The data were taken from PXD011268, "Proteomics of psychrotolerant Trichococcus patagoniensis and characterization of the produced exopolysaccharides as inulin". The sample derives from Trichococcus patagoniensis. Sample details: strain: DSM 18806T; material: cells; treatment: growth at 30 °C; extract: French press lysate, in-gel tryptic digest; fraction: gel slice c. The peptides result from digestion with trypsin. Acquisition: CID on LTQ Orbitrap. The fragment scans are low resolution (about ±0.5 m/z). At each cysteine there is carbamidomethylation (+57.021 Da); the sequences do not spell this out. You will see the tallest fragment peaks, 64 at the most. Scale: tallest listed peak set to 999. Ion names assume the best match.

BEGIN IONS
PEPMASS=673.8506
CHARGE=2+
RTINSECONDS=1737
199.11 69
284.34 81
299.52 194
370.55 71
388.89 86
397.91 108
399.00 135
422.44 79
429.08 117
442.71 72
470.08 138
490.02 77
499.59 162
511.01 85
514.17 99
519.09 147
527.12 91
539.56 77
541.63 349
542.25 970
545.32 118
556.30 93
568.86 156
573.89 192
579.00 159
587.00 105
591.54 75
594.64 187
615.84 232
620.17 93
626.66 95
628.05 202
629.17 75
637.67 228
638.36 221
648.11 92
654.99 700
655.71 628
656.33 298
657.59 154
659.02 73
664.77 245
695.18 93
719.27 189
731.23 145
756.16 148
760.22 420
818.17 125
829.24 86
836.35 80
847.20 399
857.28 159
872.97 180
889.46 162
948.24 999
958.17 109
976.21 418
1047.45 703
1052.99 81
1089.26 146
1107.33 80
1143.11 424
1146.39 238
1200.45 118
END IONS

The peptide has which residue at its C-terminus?
The residue is lysine (K).

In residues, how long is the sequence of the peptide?
Residue count: 13.

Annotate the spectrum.
519.09 [y4]; 760.22 [y7]; 847.20 [y8]; 948.24 [y9]; 1047.45 [y10]; 1146.39 [y11]; 573.89 [y11^2+]; 399.00 [b4]; 731.23 [b8]; 1200.45 [b12]; 829.24 [y8-H2O]; 664.77 [p-H2O^2+]

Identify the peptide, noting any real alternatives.
- SLVVTSSGPWEGK	99%

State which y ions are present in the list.
y4, y7, y8, y9, y10 and y11.

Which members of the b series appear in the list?
b4, b8 and b12.

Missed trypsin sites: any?
No site was missed.

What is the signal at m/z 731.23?
m/z 731.23 = b8; the first 8 residues (SLVVTSSG), charge 1+.